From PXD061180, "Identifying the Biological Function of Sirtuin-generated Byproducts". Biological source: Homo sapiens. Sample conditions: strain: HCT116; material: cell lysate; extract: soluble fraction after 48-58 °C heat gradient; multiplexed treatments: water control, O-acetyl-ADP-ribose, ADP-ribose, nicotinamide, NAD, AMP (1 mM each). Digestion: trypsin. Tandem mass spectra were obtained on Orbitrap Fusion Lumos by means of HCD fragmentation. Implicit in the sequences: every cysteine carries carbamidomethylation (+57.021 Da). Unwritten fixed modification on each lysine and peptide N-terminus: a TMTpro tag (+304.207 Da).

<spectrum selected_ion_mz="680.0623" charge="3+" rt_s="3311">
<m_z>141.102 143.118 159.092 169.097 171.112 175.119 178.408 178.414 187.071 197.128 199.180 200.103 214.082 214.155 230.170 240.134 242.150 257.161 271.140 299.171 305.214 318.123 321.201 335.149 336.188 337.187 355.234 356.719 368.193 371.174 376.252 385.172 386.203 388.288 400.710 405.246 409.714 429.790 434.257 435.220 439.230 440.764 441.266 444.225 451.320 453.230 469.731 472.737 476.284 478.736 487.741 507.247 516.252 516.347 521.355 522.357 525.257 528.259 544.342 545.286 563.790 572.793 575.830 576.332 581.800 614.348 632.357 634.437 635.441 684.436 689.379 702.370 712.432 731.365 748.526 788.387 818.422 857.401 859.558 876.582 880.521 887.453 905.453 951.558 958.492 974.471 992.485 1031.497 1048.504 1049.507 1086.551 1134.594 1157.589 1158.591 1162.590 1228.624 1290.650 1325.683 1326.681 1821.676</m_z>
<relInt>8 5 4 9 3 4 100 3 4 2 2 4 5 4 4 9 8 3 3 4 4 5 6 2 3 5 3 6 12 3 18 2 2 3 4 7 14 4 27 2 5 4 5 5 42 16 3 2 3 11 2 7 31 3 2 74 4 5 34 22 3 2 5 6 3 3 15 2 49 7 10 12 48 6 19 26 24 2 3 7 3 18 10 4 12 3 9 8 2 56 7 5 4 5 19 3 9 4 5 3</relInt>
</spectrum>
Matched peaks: y1 = 451.320, y2 = 522.357, y3 = 635.441, y4 = 748.526, y5 = 876.582, b1 = 434.257, b3 = 632.357, b4 = 689.379, b5 = 818.422, b6 = 905.453, b7 = 992.485, b8 = 1049.507, b9 = 1162.590, b10 = 1290.650, y5-NH3 = 859.558, b3-H2O = 614.348, b7-H2O = 974.471, b8-H2O = 1031.497, a9 = 1134.594, internal GLQ = 299.171, internal LQL = 355.234, internal PTGE = 385.172, internal SGLQ = 386.203, intact tag = 305.214
Best candidate: EPTGESSGLQLLAK
Certainty: 0.99
Modified residues: only the fixed ones | Share of listed intensity explained: 39% | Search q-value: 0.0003 | Protein's organism: Homo sapiens | Order taken from the database: P2-T3